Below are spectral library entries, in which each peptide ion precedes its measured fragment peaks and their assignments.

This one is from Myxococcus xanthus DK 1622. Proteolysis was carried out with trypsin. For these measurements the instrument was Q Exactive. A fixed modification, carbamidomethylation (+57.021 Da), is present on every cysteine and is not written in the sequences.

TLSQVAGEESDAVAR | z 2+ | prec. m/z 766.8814
129.066[20] [int. AG]; 129.103[87]; 131.082[84]; 136.076[19];
143.118[17] [int. VA-28]; 159.076[106]; 171.113[53] [int. VA]; 175.119[110] [y1];
176.103[15]; 181.061[21]; 183.113[18] [int. LS-18]; 187.144[452] [a2];
187.161[19]; 198.087[47] [int. SQ-18]; 199.072[38]; 200.103[34];
200.140[42] [int. QV-28]; 201.123[47] [int. LS]; 215.139[300] [b2]; 216.098[334] [int. SQ];
226.118[33]; 228.135[41] [int. QV]; 230.114[35]; 232.141[39];
241.082[35]; 244.129[34]; 246.156[75] [y2]; 258.110[83] [int. AGE];
260.107[19]; 266.080[18]; 268.165[16]; 270.147[18];
284.161[42] [b3-18]; 287.135[67]; 297.154[33] [int. SQV-18]; 301.187[39];
302.153[45]; 303.158[50]; 311.173[35] [int. LSQ-18]; 315.166[146] [int. SQV];
319.197[34]; 329.182[32] [int. LSQ]; 332.193[15]; 338.182[39];
339.165[19]; 345.224[18] [y3]; 367.198[15]; 368.199[19];
373.228[17]; 386.201[19] [int. SQVA]; 398.206[16]; 401.223[45];
402.226[68]; 412.220[116] [b4-18]; 416.176[20]; 416.261[129] [y4];
430.230[100] [b4]; 432.221[99]; 435.223[42]; 436.227[53];
451.230[18]; 485.151[31]; 494.265[20]; 501.299[53] [a5];
511.289[70] [b5-18]; 512.275[19] [b5-17]; 517.285[38]; 529.228[17];
529.298[83] [b5]; 531.290[19] [y5]; 535.296[17]; 547.243[130];
564.312[18]; 582.325[41] [b6-18]; 607.295[32] [y12-18^2]; 618.326[88] [y6];
660.237[17]; 660.333[74]; 679.311[61]; 744.432[15];
747.362[174] [y7]; 757.880[21] [p-18^2]; 761.379[287]; 801.456[129];
874.469[118]; 876.404[112] [y8]; 877.397[15]; 914.539[55];
933.428[672] [y9]; 985.574[74]; 989.489[149]; 1004.465[999] [y10];
1103.530[316] [y11]; 1114.613[37]; 1118.533[151]; 1214.558[36] [y12-17];
1229.541[39]; 1231.589[51] [y12]; 1247.579[167]; 1318.621[153] [y13]
Conf.: 0.99

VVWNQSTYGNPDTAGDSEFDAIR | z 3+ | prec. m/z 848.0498
175.119[317] [y1]; 185.093[110] [int. PD-28]; 185.166[32]; 199.144[160] [b2];
201.124[39]; 212.102[169] [int. NP]; 213.087[463] [int. PD]; 217.083[33] [int. DT];
227.556[32]; 232.141[121]; 238.120[36]; 243.110[80] [int. NQ];
249.161[47]; 258.109[48]; 270.147[39]; 276.135[36];
284.103[43]; 286.141[33]; 288.204[45] [y2]; 295.144[39];
296.123[358] [int. PDT-18]; 301.130[139] [int. WN]; 314.135[238] [int. PDT]; 318.185[32];
327.133[36]; 335.136[36] [int. YGN]; 339.168[32]; 341.149[34];
359.240[277] [y3]; 367.165[42]; 368.813[45]; 371.159[37];
429.192[110]; 444.225[78]; 451.249[102]; 474.270[110] [y4];
499.268[86] [b4]; 515.269[34]; 539.216[38]; 557.225[83];
610.300[36] [b5-17]; 621.337[228] [y5]; 627.330[124] [b5]; 637.303[34];
646.317[43]; 662.346[46]; 679.816[31]; 688.306[162] [y13-18^2];
688.818[101]; 697.317[261] [y13^2]; 701.324[42]; 707.324[97];
733.330[78]; 734.344[43]; 741.871[131]; 742.849[34];
750.385[130] [y6]; 760.437[74]; 765.318[34]; 768.368[40];
798.392[41] [b7-17]; 806.393[81]; 815.407[39] [b7]; 837.407[462] [y7];
838.948[42]; 839.449[125]; 839.930[32]; 860.449[41];
889.422[40]; 890.424[45]; 905.458[35]; 952.436[319] [y8];
953.461[124]; 960.466[95] [b8-18]; 961.464[136]; 979.485[81];
991.467[35]; 1009.459[999] [y9]; 1031.500[43]; 1032.502[167];
1080.493[438] [y10]; 1082.511[37]; 1089.536[39]; 1104.522[32];
1115.513[46]; 1122.578[35]; 1132.535[84]; 1149.545[104] [b10];
1181.540[409] [y11]; 1183.577[42]; 1270.635[31]; 1273.612[32];
1286.604[74]; 1296.569[67] [y12]; 1375.629[79] [y13-18]; 1393.618[177] [y13];
1420.677[76]; 1484.691[47]; 1548.712[35]; 1549.741[33]
Conf.: 0.90

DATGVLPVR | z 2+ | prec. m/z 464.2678
70.066[463] [imm P]; 72.082[996] [imm V]; 74.061[447] [imm T]; 84.045[161];
84.081[196]; 86.097[694] [imm L/I]; 88.040[171] [a1]; 99.056[28];
101.072[203]; 102.055[48]; 104.053[196]; 110.072[266];
112.087[45] [imm R-17]; 113.071[42]; 115.087[46]; 120.081[146];
124.040[39]; 127.087[56]; 129.066[73]; 129.103[270] [int. GV-28];
130.087[101]; 131.081[56]; 136.076[126]; 141.066[157];
143.118[93]; 145.097[31] [int. AT-28]; 147.113[172]; 157.097[91] [int. GV];
157.133[32]; 158.092[41] [y1-17]; 159.077[999] [a2]; 169.134[134] [int. PV-28];
171.113[35]; 173.092[57] [int. AT]; 173.129[83]; 175.119[419] [y1];
183.113[29]; 183.149[82] [int. LP-28]; 185.092[51]; 185.129[29];
185.165[33] [int. VL-28]; 186.124[34]; 187.071[615] [b2]; 195.089[47];
197.129[72] [int. PV]; 199.181[27]; 201.124[28]; 211.144[47] [int. LP];
213.123[42]; 213.159[29] [int. VL]; 217.136[47]; 223.108[77];
224.102[41]; 230.150[31]; 240.098[53]; 240.134[112] [int. TGV-18];
242.113[136]; 242.665[43] [y4^2]; 243.096[41]; 244.130[42];
252.100[27]; 258.145[194] [int. TGV]; 260.124[29] [a3]; 260.197[37];
266.124[37]; 268.129[27]; 270.109[104] [b3-18]; 274.187[41] [y2];
281.115[35]; 288.118[87] [b3]; 299.137[42]; 309.120[51];
327.130[259] [b4-18]; 345.140[81] [b4]; 353.224[36]; 354.214[237] [y3-17];
362.229[106] [y7-18^2]; 364.127[29]; 371.240[811] [y3]; 397.748[48] [y8-18^2];
398.203[78]; 402.739[36]; 416.214[33] [a5]; 426.198[59] [b5-18];
433.742[27]; 444.210[37] [b5]; 455.264[41] [p-18^2]; 467.297[54] [y4-17];
484.324[878] [y4]; 503.317[37]; 539.282[28] [b6-18]; 573.860[82];
583.393[304] [y5]; 618.323[39]; 639.382[56]; 640.414[801] [y6];
679.375[40]; 741.463[305] [y7]; 804.467[27]; 876.525[32]
Conf.: 0.99

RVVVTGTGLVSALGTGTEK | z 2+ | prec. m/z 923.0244
127.086[46]; 129.103[363] [y1-18]; 130.086[196] [y1-17]; 136.076[64];
143.082[49]; 143.118[60] [int. GL-28]; 147.113[348] [y1]; 157.109[58];
159.077[67] [int. TG]; 171.112[70] [int. GL]; 175.119[259]; 183.149[97];
185.128[80] [int. AL]; 187.146[45]; 197.128[65]; 200.103[89];
203.084[51]; 211.144[194]; 213.088[48] [int. TE-18]; 214.118[54];
227.193[91]; 231.098[56] [int. TE]; 244.093[51]; 258.145[233] [y2-18];
271.140[216]; 274.187[92]; 276.157[199] [y2]; 294.181[82];
299.172[110]; 301.151[77]; 325.189[93]; 342.214[79];
350.151[53]; 355.244[66] [b3]; 372.378[58]; 377.203[253] [y3];
385.209[66]; 416.219[62] [y4-18]; 428.174[59]; 434.223[374] [y4];
442.274[80] [b9^2]; 454.315[185] [b4]; 492.305[58]; 517.259[58] [y5-18];
526.318[89] [b11-18^2]; 535.272[246] [y5]; 555.357[61] [b5]; 561.835[81] [b12-18^2];
574.283[74] [y6-18]; 592.293[759] [y6]; 615.350[56]; 705.379[334] [y7];
718.372[71]; 720.879[74]; 738.369[91]; 770.449[66] [b8];
775.399[75]; 776.422[203] [y8]; 782.878[69]; 863.443[273] [y9];
883.530[215] [b9]; 892.505[63]; 901.010[198]; 901.497[108];
905.516[247]; 914.019[765] [p-18^2]; 914.520[999] [p-17^2]; 954.618[167];
982.608[392] [b10]; 1033.474[66]; 1034.499[172]; 1069.633[186] [b11];
1112.681[176] [a12]; 1120.506[172]; 1136.535[83]; 1140.667[441] [b12];
1147.579[86]; 1151.506[160]; 1152.501[189]; 1225.765[99] [a13];
1253.760[496] [b13]; 1257.579[78]; 1265.593[98]; 1310.779[232] [b14];
1311.515[67]; 1311.798[95]; 1357.715[79]; 1411.829[258] [b15];
1468.847[94] [b16]; 1474.715[186]; 1475.739[560]; 1476.766[149];
1569.882[162] [b17]; 1698.953[231] [b18]
Conf.: 0.99